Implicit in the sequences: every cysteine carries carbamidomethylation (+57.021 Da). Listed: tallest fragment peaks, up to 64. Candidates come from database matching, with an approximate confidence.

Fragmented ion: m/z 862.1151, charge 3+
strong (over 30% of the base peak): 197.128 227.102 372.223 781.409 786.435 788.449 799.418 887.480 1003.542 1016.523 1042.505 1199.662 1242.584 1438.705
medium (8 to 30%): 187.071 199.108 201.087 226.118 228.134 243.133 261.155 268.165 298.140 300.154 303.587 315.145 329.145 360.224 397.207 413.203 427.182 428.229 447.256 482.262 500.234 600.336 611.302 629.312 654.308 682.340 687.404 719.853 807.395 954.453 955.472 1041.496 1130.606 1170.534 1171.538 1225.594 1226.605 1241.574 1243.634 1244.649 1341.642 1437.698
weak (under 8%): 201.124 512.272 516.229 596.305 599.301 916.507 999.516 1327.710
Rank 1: GELESILWQAEQPVSQTTTLPQK picked at isotope +1
Chance of being right: 0.90
PTMs: none
Molecular formula: C114H183N29O39
Matched intensity: 29%
From protein: Prostacyclin synthase (PTGIS, Q16647)
Position in protein: 311-333
Neutral mass: 2583.323 Da (M+1 peak)
Order not fixed by the main ion series: G1-E2, E4-S5, L7-E11, P13-V14, T18-L20, P21-K23
Matched peaks: 372.223: y3+ | 687.404: y6+ | 788.449: y7+ | 916.507: y8+ | 1003.542: y9+ | 1199.662: y11+ | 600.336: y11++ | 1327.710: y12+ | 187.071: b2+ | 300.154: b3+ | 516.229: b5+ | 629.312: b6+ | 611.302: b6-H2O+ | 329.145: internal QAE | 428.229: internal LWQ

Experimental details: The sample under study is from Homo sapiens. The sample: strain: primary adipose-derived stem cells; medium: StemPro E8 serum- and albumin-free medium; time: 24 h preconditioning; method: nanoUPLC C18 reversed phase, Q Exactive Plus, positive mode, label-free. Proteins were proteolysed with trypsin. Fragmentation was carried out by HCD.